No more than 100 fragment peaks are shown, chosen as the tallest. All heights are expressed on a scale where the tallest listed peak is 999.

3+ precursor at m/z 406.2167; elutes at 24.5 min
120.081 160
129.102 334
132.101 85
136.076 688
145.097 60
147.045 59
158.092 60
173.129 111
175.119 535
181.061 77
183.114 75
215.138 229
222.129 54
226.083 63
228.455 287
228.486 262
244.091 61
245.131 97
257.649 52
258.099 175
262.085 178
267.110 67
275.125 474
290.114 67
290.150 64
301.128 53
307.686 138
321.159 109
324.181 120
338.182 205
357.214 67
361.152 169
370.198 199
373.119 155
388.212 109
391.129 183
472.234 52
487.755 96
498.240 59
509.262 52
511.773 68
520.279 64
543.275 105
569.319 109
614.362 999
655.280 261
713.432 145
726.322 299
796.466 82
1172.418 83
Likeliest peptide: IENM(ox)VPVKDR [99%]
PTMs: oxidation on M4 | Chemical formula: C51H89N15O17S | Calculated monoisotopic mass: 1215.6282 Da | Error: +0.1 ppm | Bond coverage: 5 of 9 | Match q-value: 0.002 | Protein: Cytochrome c oxidase assembly protein COX11, mitochondrial (COX11, Q9Y6N1) | Position in protein: 139-148 | Neutral mass: 1215.628 Da | Residues the ladder does not order: I1-E2, N3-M4, P6-K8
Identified fragments: 158.09 is y1-NH3 | 175.12 is y1 | 215.14 is a2 | 290.15 is y2 | 307.69 is y5²⁺ | 361.15 is int NM(ox)V | 373.12 is int ENM(ox)-H2O | 391.13 is int ENM(ox) | 487.76 is y8²⁺ | 543.28 is y9-H2O²⁺ | 614.36 is y5 | 713.43 is y6 | 796.47 is y7-CH4SO

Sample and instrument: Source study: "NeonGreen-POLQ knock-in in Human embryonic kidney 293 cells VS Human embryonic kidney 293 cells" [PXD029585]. Sample source (organism): Homo sapiens. Conditions of this sample: strain: HEK-293T; material: nuclear extract; extract: mNeonGreen-Trap immunoprecipitation. The peptides come from proteins digested with trypsin. Mass spectrometer: Orbitrap Exploris 480. Fragmentation method: HCD.